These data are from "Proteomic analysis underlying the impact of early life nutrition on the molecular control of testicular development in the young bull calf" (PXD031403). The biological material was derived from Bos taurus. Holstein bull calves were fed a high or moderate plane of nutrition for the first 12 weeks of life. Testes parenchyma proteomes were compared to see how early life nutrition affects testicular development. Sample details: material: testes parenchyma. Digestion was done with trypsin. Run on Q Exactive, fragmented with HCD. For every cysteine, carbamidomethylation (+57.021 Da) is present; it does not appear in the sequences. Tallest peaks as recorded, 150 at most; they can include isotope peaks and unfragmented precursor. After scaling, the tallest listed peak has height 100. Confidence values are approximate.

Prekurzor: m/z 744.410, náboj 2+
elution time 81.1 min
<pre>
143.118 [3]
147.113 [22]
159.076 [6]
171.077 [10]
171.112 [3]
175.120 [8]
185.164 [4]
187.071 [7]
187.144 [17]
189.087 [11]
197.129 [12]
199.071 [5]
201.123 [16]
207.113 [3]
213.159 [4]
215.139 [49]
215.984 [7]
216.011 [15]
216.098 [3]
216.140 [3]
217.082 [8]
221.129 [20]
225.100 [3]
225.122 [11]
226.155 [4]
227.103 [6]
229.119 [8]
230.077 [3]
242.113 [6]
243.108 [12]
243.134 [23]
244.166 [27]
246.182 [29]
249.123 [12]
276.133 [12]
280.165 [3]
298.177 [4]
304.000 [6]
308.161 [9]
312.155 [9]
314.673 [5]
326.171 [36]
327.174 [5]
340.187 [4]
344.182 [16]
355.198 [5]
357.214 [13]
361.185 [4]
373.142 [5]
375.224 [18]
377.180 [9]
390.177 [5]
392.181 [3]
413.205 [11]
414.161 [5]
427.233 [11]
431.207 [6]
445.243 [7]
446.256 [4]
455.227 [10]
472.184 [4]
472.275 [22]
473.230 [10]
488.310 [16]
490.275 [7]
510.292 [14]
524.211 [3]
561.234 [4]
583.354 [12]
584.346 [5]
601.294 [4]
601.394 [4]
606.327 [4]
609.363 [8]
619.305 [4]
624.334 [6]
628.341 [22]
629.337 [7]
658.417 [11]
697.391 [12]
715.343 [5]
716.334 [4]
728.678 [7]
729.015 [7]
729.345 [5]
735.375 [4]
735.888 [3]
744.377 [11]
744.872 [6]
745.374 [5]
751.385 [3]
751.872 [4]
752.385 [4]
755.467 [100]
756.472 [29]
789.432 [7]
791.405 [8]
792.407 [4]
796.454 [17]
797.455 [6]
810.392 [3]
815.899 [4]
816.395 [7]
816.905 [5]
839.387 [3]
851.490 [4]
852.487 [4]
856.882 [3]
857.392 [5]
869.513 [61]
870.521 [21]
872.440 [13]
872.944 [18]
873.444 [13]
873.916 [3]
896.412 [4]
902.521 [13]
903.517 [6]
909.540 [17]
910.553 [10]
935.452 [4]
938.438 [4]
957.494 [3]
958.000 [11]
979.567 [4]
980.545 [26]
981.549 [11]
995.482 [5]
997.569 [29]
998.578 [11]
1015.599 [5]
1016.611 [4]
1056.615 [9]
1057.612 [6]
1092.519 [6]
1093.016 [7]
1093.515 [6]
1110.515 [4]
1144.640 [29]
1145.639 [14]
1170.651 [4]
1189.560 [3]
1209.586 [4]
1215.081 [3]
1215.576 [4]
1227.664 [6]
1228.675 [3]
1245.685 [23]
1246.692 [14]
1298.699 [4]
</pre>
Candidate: ELTFQNPGLIEVK
Certainty: 0.99
Could also be: n/a
Mods: none
Elemental formula: C68H110N16O21
Calculated mass: 1486.8031 Da
Matched intensity: 51%
Backbone bonds with an ion: 11 of 12
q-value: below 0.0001
Source protein: LRR binding FLII interacting protein 1 (LRRFIP1, A0A3Q1MHP5)
Protein positions: 881-893
Species: Bos taurus
Residues whose order the peaks leave open: E1-L2
Labelled peaks:
internal GL-CO 143.118
y1 147.113
internal GL 171.112
internal EV-CO 201.123
a2 215.139
internal TF-CO 221.129
b2-H2O 225.122
internal EV 229.119
internal QN 243.108
b2 243.134
y2 246.182
internal TF 249.123
internal FQ 276.133
b3-H2O 326.171
b3-H2O 13C 327.174
b3 344.182
y3-H2O 357.214
y3 375.224
internal TFQ 377.180
internal FQN 390.177
y4 488.310
internal PGLIE 510.292
b5-H2O 601.294
y5 601.394
internal PGLIEV 609.363
b5 619.305
y6 658.417
b6-H2O 715.343
y7 755.467
y7 13C 756.472
y8-NH3 852.487
y8 869.513
y8 13C 870.521
y9-H2O 979.567
y9-NH3 980.545
y9-NH3 13C 981.549
y9 997.569
y9 13C 998.578
y10 1144.640
y10 13C 1145.639
y11-H2O 1227.664
y11-H2O 13C 1228.675
y11 1245.685
y11 13C 1246.692